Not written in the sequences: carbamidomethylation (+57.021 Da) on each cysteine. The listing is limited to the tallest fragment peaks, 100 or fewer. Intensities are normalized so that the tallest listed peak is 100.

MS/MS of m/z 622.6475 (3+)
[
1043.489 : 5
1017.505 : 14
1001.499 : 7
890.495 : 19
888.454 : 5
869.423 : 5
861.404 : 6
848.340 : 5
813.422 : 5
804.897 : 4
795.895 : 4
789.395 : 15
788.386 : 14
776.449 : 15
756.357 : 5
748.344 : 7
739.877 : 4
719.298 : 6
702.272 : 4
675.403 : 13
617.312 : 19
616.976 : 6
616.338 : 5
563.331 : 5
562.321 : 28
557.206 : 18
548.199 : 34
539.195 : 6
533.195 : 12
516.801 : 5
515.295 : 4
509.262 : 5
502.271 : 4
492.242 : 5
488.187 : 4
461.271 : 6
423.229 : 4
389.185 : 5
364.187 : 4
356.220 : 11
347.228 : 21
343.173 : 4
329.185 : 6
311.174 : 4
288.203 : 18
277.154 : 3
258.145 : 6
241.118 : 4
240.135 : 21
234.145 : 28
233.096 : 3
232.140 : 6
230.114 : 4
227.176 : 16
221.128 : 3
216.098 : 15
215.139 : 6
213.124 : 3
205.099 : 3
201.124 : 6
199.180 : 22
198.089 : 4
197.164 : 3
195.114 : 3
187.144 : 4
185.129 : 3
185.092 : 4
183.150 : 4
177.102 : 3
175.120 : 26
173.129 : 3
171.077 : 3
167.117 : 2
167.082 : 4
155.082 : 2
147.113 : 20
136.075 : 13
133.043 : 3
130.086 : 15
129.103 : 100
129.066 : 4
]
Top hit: KEMTNDEKNTITNLSK
Conf.: very strong
Close rivals: none
Bond coverage: 13 of 15; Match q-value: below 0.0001
Fragment ions:
y1-H2O+	129.103
y1-NH3+	130.086
y1+	147.113
y2+	234.145
b2-H2O+	240.135
b2-NH3+	241.118
b2+	258.145
int. NTI	329.185
y3+	347.228
b3+	389.185
y4+	461.271
y5+	562.321
parent-NH3+++	616.976
y6+	675.403
b6-NH3+	702.272
b6+	719.298
y7+	776.449
y14-H2O++	795.895
y14++	804.897
b7+	848.340
y15++	869.423
y8+	890.495

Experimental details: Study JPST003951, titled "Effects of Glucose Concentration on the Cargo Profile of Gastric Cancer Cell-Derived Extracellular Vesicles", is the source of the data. Species: Mus musculus. Digestion: trypsin. The measurements were made on Q Exactive.